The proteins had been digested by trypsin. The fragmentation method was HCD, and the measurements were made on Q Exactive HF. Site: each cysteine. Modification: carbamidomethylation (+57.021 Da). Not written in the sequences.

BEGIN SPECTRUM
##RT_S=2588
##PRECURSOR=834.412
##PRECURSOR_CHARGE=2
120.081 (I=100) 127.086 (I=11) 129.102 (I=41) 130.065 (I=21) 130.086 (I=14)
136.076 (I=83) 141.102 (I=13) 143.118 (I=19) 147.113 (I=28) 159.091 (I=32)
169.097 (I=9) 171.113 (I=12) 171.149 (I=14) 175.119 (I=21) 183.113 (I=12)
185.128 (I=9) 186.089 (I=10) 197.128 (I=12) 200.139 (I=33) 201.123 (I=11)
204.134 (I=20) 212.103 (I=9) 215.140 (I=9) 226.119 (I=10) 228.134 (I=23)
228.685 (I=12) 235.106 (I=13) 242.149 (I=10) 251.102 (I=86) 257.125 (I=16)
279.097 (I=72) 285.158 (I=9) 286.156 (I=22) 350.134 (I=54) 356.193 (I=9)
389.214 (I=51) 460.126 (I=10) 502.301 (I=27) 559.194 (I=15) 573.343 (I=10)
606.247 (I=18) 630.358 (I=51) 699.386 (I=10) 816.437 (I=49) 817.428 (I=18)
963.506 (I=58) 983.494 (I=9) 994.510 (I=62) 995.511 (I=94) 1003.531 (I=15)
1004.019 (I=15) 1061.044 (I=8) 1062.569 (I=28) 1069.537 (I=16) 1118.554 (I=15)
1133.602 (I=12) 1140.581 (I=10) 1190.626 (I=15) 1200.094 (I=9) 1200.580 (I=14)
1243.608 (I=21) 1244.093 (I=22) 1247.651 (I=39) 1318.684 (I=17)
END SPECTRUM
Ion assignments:
* 147.113 = y1
* 204.134 = y2
* 389.214 = y4
* 502.301 = y5
* 573.343 = y6
* 630.358 = y7
* 816.437 = y8
* 963.506 = y9
* 1062.569 = y10
* 1133.602 = y11
* 1190.626 = y12
* 1247.651 = y13
* 1318.684 = y14
* 279.097 = b2
* 350.134 = b3
* 606.247 = b7
* 129.102 = y1-18
* 130.086 = y1-17
* 251.102 = a2
* 143.118 = internal-AV-28
* 171.113 = internal-AV
* 185.128 = internal-AI
* 186.089 = internal-GQ
* 228.134 = internal-GAV
* 235.106 = internal-YA
* 242.149 = internal-GAI
* 257.125 = internal-AAGG
* 285.158 = internal-GGAV
* 356.193 = internal-IGQG
* 120.081 = immonium F
* 136.076 = immonium Y
* 159.091 = immonium W
Interpretation: DYAAGGAVFWGAIGQGK
Match confidence: 99%
Other possibilities: nothing close
Elemental formula: C77H110N20O22; Calculated mass: 1666.8104 Da; Intensity explained: 64%; Bonds covered: 14 of 16; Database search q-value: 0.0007; Observed mass: 1666.809 Da; Residues whose order the peaks leave open: D1-Y2, G14-Q15